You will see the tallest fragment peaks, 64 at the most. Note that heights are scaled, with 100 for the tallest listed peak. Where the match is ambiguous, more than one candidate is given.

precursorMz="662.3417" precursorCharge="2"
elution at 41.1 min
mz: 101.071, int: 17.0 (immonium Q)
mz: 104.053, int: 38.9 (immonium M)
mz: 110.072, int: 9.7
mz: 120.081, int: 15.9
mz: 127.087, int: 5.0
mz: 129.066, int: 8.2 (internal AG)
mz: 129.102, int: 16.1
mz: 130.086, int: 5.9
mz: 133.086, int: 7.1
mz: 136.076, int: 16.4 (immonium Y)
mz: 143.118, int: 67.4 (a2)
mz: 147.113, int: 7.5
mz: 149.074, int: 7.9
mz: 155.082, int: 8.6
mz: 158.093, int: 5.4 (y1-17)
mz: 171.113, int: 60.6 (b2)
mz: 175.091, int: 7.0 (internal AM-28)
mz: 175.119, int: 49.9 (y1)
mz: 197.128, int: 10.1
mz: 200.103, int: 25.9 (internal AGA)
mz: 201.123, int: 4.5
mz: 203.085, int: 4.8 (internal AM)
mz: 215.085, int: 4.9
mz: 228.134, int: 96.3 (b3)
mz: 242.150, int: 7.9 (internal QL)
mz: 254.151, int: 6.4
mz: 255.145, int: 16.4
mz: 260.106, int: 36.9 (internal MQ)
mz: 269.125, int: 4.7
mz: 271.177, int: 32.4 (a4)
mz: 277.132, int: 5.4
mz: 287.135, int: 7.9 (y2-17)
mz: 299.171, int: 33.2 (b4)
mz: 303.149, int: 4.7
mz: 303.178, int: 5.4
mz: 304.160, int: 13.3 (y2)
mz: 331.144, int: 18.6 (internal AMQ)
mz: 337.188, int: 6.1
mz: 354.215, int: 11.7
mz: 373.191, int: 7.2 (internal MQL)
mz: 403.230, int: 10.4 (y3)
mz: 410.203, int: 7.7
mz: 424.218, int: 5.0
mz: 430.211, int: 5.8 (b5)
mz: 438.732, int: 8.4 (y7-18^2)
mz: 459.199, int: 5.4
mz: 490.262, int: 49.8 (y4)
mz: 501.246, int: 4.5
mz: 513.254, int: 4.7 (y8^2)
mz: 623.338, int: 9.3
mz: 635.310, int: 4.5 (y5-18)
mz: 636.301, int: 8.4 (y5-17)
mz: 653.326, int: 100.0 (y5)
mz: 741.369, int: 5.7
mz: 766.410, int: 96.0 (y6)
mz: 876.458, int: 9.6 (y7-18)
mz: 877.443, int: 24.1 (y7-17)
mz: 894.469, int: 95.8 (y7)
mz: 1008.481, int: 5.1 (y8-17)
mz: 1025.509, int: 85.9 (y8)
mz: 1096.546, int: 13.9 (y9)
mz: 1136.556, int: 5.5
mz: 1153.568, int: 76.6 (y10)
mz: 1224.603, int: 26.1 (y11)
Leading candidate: VAGAMQLYSVER [near certain]
Modified residues: none
Molecular formula: C57H94N16O18S
Theoretical neutral mass: 1322.6653 Da
Error: +2.7 ppm
Bonds covered: 11 of 11
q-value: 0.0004
Protein's organism: Drosophila melanogaster
Observed mass: 1322.669 Da
Residues the ladder does not order: none

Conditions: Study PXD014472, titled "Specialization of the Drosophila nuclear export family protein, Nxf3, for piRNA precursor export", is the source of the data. This sample is of Drosophila melanogaster origin. Ovaries from about 100 w1118 flies lysed in RIPA buffer, Nxf3 immunoprecipitated with an antibody on protein A/G magnetic beads, trypsin-digested on beads, analysed on a Q Exactive HF and searched with SequestHT in Proteome Discoverer 2.2. Recorded for this sample: strain: w1118; material: ovary; genotype: wild type (control); time: 3-5 days old; treatment: Nxf3 immunoprecipitation; extract: anti-Nxf3 immunoprecipitate, on-bead trypsin digest. Protein digestion was performed with trypsin. Fragment spectra were generated by HCD and measured on Q Exactive HF.